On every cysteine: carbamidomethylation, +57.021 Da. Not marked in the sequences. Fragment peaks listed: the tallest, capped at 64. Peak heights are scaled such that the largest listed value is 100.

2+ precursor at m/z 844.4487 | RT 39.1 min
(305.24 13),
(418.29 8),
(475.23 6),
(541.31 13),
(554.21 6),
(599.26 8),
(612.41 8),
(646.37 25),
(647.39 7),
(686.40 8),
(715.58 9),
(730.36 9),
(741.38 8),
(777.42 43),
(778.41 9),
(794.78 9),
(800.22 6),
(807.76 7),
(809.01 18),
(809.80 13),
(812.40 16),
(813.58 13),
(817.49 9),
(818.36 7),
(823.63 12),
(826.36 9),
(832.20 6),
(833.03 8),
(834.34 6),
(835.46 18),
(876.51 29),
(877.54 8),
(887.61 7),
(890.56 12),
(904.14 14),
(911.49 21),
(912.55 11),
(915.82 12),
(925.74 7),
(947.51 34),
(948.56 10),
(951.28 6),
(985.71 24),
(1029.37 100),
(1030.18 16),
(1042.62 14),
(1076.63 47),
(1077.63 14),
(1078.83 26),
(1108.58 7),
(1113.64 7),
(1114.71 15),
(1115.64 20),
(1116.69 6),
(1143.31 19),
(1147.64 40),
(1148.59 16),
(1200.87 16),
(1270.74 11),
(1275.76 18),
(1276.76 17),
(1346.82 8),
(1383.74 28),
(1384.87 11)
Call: LDLAQAEAVMDIISAK
P(correct): 99%
Modified residues: none; Monoisotopic mass: 1686.8862 Da; Precursor error: -2.0 ppm; Bond coverage: 11 of 15
Ions assigned:
- y10, 1076.63
- y7, 777.42
- y11, 1147.64
- y9, 947.51
- y8, 876.51
- b13, 1383.74
- y6, 646.37
- b9, 911.49
- prec-18(2+), 835.46
- y12, 1275.76
- y12+i, 1276.76
- b8, 812.40
- y11+i, 1148.59
- b10, 1042.62
- y10+i, 1077.63
- y3, 305.24
- b5, 541.31
- b13+i, 1384.87
- b12, 1270.74
- b9+i, 912.55
- y9+i, 948.56
- y14(2+), 730.36
- y7+i, 778.41
- y4, 418.29
- b7, 741.38
- y8+i, 877.54
- y13, 1346.82
- b6, 612.41
- y6+i, 647.39

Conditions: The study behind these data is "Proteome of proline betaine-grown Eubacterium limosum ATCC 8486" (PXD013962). Species of origin: Eubacterium limosum. Sample details: strain: ATCC 8486; material: cells; medium: defined medium with 50 mM proline betaine; treatment: growth substrate proline betaine. The peptides come from proteins digested with trypsin. MS instrument: Orbitrap Fusion. The fragment scans are low resolution (about ±0.5 m/z).